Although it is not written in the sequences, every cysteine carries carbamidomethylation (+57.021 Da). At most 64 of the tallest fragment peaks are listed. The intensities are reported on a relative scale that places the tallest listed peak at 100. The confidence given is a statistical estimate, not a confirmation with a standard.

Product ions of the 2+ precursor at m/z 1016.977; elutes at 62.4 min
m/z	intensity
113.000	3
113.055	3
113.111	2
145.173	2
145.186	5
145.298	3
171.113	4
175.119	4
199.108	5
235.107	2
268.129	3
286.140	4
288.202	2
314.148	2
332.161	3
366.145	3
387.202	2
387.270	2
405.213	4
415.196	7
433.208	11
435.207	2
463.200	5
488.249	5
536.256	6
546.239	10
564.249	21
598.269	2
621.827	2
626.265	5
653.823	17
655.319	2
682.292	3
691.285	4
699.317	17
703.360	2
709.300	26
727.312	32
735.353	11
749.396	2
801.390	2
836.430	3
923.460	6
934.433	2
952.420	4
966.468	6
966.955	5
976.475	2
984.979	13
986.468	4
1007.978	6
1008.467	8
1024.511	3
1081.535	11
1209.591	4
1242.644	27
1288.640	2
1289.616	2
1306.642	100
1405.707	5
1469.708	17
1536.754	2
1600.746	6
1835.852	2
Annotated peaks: y1+ +R = 175.119; y2+ +L = 288.202; y3+ +V = 387.270; y6+ +SQM(ox) = 749.396; y7+ +S = 836.430; y8+ +S = 923.460; y9+ +T = 1024.511; y10+ +G = 1081.535; y11+ +Q = 1209.591; y12+ +P = 1306.642; y12++ = 653.823; y13+ +Y = 1469.708; y13++ = 735.353; y14+ +M = 1600.746; b2+ +TP = 199.108; b3+ +S = 286.140; b4+ +F = 433.208; b5+ +M = 564.249; b6+ +Y = 727.312; b8+ +PQ = 952.420; y12-CH4SO+ = 1242.644; y12-H2O+ = 1288.640; y12-NH3+ = 1289.616; y12-CH4SO++ = 621.827; y13-CH4SO+ = 1405.707; y13-CH4SO++ = 703.360; y14-CH4SO+ = 1536.754; b3-H2O+ = 268.129; b4-H2O+ = 415.196; b5-H2O+ = 546.239; b6-H2O+ = 709.300; a2+ = 171.113; a4+ = 405.213; a5+ = 536.256; a6+ = 699.317; precursor-CH4SO++ = 984.979; precursor-H2O++ = 1007.978; precursor-NH3++ = 1008.467; SF internal = 235.107; PSF-H2O internal = 314.148; PSF internal = 332.161; SFM internal = 366.145; PSFM internal = 463.200; PSFMY internal = 626.265
Candidate: TPSFMYPQGTSSSQM(ox)VLR
How sure: very strong, 99%
PTMs: oxidation on M15 | Elemental formula: C87H137N23O29S2 | Intensity explained: 88% | Bond coverage: 14 of 17 | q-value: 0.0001 | From protein: Neurofascin (Nfasc, P97685) | Position in protein: 243-260

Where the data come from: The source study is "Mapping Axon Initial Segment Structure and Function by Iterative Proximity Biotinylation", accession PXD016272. The sample derives from Rattus norvegicus. Proteolysis: trypsin. Fragmentation was done with HCD.